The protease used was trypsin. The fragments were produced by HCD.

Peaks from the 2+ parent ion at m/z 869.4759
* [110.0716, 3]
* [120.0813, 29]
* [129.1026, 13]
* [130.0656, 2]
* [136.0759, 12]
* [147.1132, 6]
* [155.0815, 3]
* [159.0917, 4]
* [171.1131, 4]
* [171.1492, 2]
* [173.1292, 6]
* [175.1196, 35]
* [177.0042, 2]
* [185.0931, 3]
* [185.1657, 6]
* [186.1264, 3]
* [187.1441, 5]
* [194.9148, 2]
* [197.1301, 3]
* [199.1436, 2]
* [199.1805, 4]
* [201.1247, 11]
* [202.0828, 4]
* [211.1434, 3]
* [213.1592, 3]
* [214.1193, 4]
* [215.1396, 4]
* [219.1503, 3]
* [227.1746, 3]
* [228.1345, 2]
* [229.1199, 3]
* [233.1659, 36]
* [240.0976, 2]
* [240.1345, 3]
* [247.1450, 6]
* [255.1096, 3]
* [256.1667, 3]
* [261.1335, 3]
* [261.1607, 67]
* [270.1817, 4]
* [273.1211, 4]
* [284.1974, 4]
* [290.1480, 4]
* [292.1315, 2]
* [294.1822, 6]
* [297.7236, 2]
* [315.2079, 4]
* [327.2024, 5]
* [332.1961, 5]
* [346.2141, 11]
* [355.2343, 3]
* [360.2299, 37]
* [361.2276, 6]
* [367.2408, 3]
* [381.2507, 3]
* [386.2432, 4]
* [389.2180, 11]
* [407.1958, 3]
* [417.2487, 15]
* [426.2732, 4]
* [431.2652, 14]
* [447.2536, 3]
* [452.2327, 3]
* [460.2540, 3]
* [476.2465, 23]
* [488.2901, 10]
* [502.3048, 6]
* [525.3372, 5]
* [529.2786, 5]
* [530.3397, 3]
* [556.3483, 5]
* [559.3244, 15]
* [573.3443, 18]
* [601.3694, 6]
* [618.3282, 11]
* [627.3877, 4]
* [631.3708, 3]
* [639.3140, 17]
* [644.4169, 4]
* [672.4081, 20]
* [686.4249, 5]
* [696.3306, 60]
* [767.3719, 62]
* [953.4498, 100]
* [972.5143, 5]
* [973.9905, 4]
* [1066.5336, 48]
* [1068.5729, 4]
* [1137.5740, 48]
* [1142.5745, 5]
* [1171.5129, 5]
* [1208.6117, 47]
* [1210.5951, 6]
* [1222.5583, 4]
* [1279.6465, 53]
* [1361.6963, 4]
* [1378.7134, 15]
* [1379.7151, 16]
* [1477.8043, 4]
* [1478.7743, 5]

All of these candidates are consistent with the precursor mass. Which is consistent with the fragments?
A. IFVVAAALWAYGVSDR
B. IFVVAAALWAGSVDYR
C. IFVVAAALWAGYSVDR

C

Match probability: 99%
Matched peaks:
  953.45 y8+
  261.16 b2+
  767.37 y7+
  696.33 y6+
  1279.65 y12+
  1137.57 y10+
  1066.53 y9+
  1208.61 y11+
  360.23 b3+
  233.17 a2+
  175.12 y1+
  120.08 F immonium
  476.25 y4+
  672.41 b7+
  639.31 y5+
  1379.72 y13+ iso1
  1378.71 y13+
  417.25 int. FVVA
  136.08 Y immonium
  346.21 int. FVV
  389.22 y3+
  601.37 b6+
  247.15 int. FV
  327.20 int. AAAL
  1477.80 y14+
  273.12 y2-NH3+
  214.12 int. AAA
  1361.70 y13-NH3+
  290.15 y2+
  270.18 int. VVA
  644.42 a7+
  159.09 W immonium
  171.11 int. VA
  256.17 int. AAL
  530.34 b5+
  219.15 int. FV-CO
  407.20 int. GYSV
  292.13 int. AGY
  199.14 int. VV
  171.15 int. VV-CO